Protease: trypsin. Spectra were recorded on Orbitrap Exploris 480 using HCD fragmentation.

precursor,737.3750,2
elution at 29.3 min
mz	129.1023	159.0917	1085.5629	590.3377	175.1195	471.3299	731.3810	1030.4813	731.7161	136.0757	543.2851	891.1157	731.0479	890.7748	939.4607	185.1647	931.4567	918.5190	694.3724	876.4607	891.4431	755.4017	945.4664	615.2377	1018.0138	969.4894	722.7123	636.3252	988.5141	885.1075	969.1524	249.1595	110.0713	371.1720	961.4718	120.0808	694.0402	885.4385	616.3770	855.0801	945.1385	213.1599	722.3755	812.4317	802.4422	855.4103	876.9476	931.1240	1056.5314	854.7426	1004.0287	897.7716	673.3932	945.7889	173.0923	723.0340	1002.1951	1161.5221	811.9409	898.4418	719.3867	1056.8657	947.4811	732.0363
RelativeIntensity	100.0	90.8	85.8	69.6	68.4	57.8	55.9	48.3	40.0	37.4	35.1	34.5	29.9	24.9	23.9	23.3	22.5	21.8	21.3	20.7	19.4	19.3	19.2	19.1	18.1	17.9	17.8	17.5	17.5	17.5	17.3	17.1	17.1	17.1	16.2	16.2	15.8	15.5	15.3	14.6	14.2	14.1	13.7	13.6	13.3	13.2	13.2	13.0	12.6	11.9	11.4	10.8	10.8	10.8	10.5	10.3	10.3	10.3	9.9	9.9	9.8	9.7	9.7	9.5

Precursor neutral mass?
1472.735 Da, i.e. (m/z − 1.00728) × 2.

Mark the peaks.
129.1023 = y1-H2O, 159.0917 = immonium W, 371.1720 = b3-H2O, 471.3299 = y4, 543.2851 = y9++, 615.2377 = int(PWESD), 636.3252 = y10++, 673.3932 = y6, 988.5141 = y8, 1085.5629 = y9

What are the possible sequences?
1. TTWPWESDPKVK, 0.99

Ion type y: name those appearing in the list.
y4, y6, y8, y9 and y10.

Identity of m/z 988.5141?
m/z 988.5141 is assigned as y8, that is, the last 8 residues (WESDPKVK), charge 1+.